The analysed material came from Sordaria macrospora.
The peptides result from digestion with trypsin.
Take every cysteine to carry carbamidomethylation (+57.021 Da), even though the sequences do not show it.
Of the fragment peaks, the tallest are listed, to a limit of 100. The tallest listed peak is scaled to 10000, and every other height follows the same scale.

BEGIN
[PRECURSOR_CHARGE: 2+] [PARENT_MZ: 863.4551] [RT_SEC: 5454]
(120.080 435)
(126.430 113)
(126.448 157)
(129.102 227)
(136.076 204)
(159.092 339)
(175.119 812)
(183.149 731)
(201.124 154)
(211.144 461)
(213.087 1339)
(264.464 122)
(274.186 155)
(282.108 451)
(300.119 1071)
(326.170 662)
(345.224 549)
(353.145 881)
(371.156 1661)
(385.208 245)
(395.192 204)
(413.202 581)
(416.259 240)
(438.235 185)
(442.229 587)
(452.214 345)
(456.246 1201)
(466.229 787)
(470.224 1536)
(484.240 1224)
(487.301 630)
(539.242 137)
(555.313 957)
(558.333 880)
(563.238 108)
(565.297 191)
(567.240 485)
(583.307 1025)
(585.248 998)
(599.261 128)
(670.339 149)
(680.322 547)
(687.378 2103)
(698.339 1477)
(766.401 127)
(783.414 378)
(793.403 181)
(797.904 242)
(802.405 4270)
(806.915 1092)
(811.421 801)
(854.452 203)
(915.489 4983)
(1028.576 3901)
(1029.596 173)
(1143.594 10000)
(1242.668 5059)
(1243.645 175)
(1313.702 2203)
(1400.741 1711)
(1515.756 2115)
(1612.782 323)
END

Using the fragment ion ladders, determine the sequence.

The precursor ion (m/z 863.4551, charge 2+) has a neutral mass of 1724.896 Da.

y ladder, read from the C-terminal end, beginning with water plus a proton (19.018):
y1 175.119: +156.101 = R
y2 274.186: +99.067 = V
y3 345.224: +71.038 = A
y4 416.259: +71.035 = A
y5 487.301: +71.042 = A
y6 558.333: +71.032 = A
y7 687.378: +129.045 = E
y8 802.405: +115.027 = D
y9 915.489: +113.084 = L/I
y10 1028.576: +113.087 = L/I
y11 1143.594: +115.018 = D
y12 1242.668: +99.074 = V
y13 1313.702: +71.034 = A
y14 1400.741: +87.039 = S
y15 1515.756: +115.015 = D
Interval from the last y ion to the full peptide (MH+): 210.15 = a gap that could be L/I + P

Start at 1.007 (a proton) and follow the b series from the N-terminus:
b2 211.144: +210.137 = a gap that could be L/I + P
b3 326.170: +115.026 = D
b4 413.202: +87.032 = S
b5 484.240: +71.038 = A
b6 583.307: +99.067 = V
b7 698.339: +115.032 = D
b8 811.421: +113.082 = L/I

What the steps support is (210.137 Da)DSAVDLLDEAAAAVR; they leave the rest open. L stands for leucine or isoleucine, which have the same mass.

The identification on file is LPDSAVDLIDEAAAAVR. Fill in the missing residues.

210.137 = LP (calculated 210.137)
Its calculated mass is 1724.894 Da, and the precursor gives 1724.896.

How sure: 99%
Peak labels:
175.119,y1
274.186,y2
345.224,y3
416.259,y4
487.301,y5
558.333,y6
687.378,y7
802.405,y8
915.489,y9
1028.576,y10
1143.594,y11
1242.668,y12
1313.702,y13
1400.741,y14
1515.756,y15
806.915,y16^2+
211.144,b2
326.170,b3
413.202,b4
484.240,b5
583.307,b6
698.339,b7
811.421,b8
797.904,y16-H2O^2+
395.192,b4-H2O
466.229,b5-H2O
565.297,b6-H2O
680.322,b7-H2O
793.403,b8-H2O
183.149,a2
385.208,a4
456.246,a5
555.313,a6
670.339,a7
854.452,precursor-H2O^2+
213.087,int. PD
282.108,int. PDS-H2O
300.119,int. PDS
371.156,int. PDSA
470.224,int. PDSAV
585.248,int. PDSAVD